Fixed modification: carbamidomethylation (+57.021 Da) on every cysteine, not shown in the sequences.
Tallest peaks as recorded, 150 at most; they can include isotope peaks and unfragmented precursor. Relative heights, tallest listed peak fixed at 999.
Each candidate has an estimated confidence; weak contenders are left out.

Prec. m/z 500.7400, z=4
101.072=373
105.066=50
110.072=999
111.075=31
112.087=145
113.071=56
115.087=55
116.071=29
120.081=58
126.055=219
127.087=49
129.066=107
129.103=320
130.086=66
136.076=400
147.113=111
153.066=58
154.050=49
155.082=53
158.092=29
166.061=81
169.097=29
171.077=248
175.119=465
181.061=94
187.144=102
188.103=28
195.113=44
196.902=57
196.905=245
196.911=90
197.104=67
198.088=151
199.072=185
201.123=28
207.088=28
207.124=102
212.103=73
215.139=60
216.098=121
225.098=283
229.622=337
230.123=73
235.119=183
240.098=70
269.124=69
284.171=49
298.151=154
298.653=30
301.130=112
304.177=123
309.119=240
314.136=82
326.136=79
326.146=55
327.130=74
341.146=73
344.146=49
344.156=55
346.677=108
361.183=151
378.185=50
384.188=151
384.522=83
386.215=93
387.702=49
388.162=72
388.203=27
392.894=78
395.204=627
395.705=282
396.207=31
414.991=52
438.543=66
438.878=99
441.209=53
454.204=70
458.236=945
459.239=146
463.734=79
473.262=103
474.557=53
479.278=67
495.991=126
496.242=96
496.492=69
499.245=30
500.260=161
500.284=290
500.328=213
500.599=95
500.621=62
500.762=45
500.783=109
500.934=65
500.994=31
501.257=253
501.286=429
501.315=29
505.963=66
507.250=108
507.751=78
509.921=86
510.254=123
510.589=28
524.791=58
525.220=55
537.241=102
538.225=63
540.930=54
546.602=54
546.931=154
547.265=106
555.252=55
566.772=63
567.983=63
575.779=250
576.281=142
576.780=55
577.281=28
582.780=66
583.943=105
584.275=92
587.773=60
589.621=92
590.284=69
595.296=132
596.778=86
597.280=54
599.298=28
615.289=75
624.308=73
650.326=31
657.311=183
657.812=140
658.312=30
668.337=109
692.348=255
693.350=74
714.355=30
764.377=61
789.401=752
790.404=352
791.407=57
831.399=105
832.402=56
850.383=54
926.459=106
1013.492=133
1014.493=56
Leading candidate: QSQQTLYHSHPPHPADR isolated at M+1 (very likely, 90%)
Mods: none | Explained intensity: 66% | Cleavages seen: 14 of 16 | Protein match: Kazrin (KAZN, Q674X7) | Precursor neutral mass: 1998.931 Da (M+1 peak)
Ions assigned: [(101.07, "a1+"), (110.07, "Imm-H"), (111.08, "Imm-H iso1"), (112.09, "Imm-R-NH3"), (136.08, "Imm-Y"), (158.09, "y1-NH3+"), (169.10, "int. PA"), (175.12, "y1+"), (187.14, "int. TL-CO"), (188.10, "a2+"), (195.11, "int. PP"), (197.10, "int. HS-CO"), (198.09, "b2-H2O+"), (199.07, "b2-NH3+"), (207.09, "int. HS-H2O"), (207.12, "int. HP-CO"), (215.14, "int. TL"), (216.10, "b2+"), (225.10, "int. HS"), (229.62, "y4++"), (230.12, "y4++ iso1"), (235.12, "int. HP"), (298.15, "y5++"), (298.65, "y5++ iso1"), (301.13, "int. YH"), (326.15, "b3-H2O+"), (327.13, "b3-NH3+"), (344.16, "b3+"), (346.68, "y6++"), (361.18, "y3+"), (384.19, "y10+++"), (384.52, "y10+++ iso1"), (388.16, "int. YHS"), (395.20, "y7++"), (395.71, "y7++ iso1"), (396.21, "y7++ iso2"), (438.54, "y11+++"), (438.88, "y11+++ iso1"), (441.21, "y4-NH3+"), (454.20, "b4-H2O+"), (458.24, "y4+"), (459.24, "y4+ iso1"), (463.73, "y8++"), (495.99, "p-H2O++++"), (496.24, "p-NH3++++"), (496.49, "p-NH3++++ iso1"), (500.26, "int. PPHPA"), (507.25, "y9++"), (507.75, "y9++ iso1"), (509.92, "y13+++"), (510.25, "y13+++ iso1"), (510.59, "y13+++ iso2"), (525.22, "int. YHSH"), (546.93, "b14+++"), (547.27, "b14+++ iso1"), (555.25, "b5-H2O+"), (566.77, "y10-H2O++"), (575.78, "y10++"), (576.28, "y10++ iso1"), (576.78, "y10++ iso2"), (577.28, "y10++ iso3"), (595.30, "y5+"), (596.78, "b10-H2O++"), (597.28, "b10-H2O++ iso1"), (615.29, "int. PPHPAD"), (624.31, "y16+++"), (657.31, "y11++"), (657.81, "y11++ iso1"), (658.31, "y11++ iso2"), (668.34, "b6-H2O+"), (692.35, "y6+"), (693.35, "y6+ iso1"), (764.38, "y13++"), (789.40, "y7+"), (790.40, "y7+ iso1"), (791.41, "y7+ iso2"), (831.40, "b7-H2O+"), (832.40, "b7-H2O+ iso1"), (926.46, "y8+"), (1013.49, "y9+"), (1014.49, "y9+ iso1")]

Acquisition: This one is from Homo sapiens. Experimental condition: strain: HEK293; material: cells; fraction: 04. Digestion protease: trypsin. Fragmentation technique: HCD.